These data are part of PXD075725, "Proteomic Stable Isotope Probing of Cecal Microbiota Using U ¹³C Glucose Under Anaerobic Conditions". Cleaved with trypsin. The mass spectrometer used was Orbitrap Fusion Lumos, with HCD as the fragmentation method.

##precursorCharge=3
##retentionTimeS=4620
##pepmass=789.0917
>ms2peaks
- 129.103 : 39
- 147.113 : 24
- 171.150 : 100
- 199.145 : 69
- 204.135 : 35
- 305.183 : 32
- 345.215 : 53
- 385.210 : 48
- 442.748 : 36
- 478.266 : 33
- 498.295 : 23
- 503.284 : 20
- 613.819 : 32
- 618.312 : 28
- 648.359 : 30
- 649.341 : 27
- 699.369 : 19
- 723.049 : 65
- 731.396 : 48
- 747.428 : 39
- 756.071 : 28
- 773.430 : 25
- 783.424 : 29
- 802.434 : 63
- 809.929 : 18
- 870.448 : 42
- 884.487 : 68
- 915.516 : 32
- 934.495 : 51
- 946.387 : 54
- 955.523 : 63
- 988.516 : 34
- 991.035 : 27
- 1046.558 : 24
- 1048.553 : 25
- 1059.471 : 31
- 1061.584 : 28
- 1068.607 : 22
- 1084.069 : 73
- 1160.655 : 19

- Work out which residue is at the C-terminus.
  Lysine [K].

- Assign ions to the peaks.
  147.113 is y1 +K, 204.135 is y2 +G, 305.183 is y3 +T, 648.359 is y6 +ETL, 747.428 is y7 +V, 884.487 is y8 +H, 442.748 is y8++, 955.523 is y9 +A, 478.266 is y9++, 1068.607 is y10 +I, 699.369 is y13++ +EEA, 870.448 is y16++ +NEV, 934.495 is y17++ +K, 991.035 is y18++ +I, 1048.553 is y19++ +D, 1084.069 is y20++ +A, 723.049 is y20+++, 756.071 is y21+++ +V, 199.145 is b2 +VV, 385.210 is b4 +AD, 498.295 is b5 +I, 613.819 is b11++, 649.341 is b12++ +A, 809.929 is b15++ +IAH, 129.103 is y1-H2O, 171.150 is a2, 783.424 is p-NH3+++

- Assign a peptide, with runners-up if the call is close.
  VVADIKNEVEEAIAHVETLTGK
Match confidence: firm
Looks chimeric with: GM[Oxidation]SALDQIAVDEAMIALDGTPTK [z=3] - 345.215 is y3, 503.284 is y5, 618.312 is y6, 731.396 is y7, 802.434 is y8, 915.516 is y9, 1046.558 is y10